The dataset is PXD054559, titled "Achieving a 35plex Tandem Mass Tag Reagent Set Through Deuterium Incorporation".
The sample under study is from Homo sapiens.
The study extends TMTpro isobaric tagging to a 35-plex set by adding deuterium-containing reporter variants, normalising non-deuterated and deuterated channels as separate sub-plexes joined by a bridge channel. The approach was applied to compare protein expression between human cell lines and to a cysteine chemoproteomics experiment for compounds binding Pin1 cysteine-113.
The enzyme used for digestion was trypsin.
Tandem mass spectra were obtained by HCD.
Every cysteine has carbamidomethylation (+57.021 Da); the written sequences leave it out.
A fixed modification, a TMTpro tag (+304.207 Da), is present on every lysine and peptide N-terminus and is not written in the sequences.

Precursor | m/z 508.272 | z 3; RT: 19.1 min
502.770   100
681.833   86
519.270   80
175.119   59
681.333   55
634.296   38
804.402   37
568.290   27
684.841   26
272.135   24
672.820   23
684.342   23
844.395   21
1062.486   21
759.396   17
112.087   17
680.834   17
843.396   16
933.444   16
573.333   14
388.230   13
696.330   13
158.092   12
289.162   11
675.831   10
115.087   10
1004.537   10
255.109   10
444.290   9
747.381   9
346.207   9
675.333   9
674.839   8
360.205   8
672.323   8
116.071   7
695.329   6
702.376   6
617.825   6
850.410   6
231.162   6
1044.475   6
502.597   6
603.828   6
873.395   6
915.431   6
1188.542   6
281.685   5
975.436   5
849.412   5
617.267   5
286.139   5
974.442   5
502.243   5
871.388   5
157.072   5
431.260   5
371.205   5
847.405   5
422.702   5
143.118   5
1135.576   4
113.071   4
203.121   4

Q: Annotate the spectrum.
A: 175.119 = y1, 289.162 = y2, 388.230 = y3, 519.270 = y4, 634.296 = y5, 747.381 = y6, 804.402 = y7, 933.444 = y8, 1062.486 = y9, 231.162 = b1²⁺, 360.205 = b3²⁺, 1004.537 = b6, 502.770 = b6²⁺, 1135.576 = b7, 568.290 = b7²⁺, 617.825 = b8²⁺, 674.839 = b9²⁺, 158.092 = y1-NH3, 272.135 = y2-NH3, 371.205 = y3-NH3, 502.243 = y4-NH3, 617.267 = y5-NH3, 915.431 = y8-H2O, 1044.475 = y9-H2O, 573.333 = b2-NH3, 702.376 = b3-NH3, 759.396 = b4-NH3, 502.597 = precursor-NH3³⁺, 286.139 = internal GLD, 112.087 = Imm-R-NH3

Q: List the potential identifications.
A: REEGLDMVNR (99%)

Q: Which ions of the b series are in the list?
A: b1, b3, b6, b7, b8 and b9.

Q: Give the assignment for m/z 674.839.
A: That's b9²⁺ at m/z 674.839, in other words the first 9 residues (REEGLDMVN), charge 2+.

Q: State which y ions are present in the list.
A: y1, y2, y3, y4, y5, y6, y7, y8 and y9.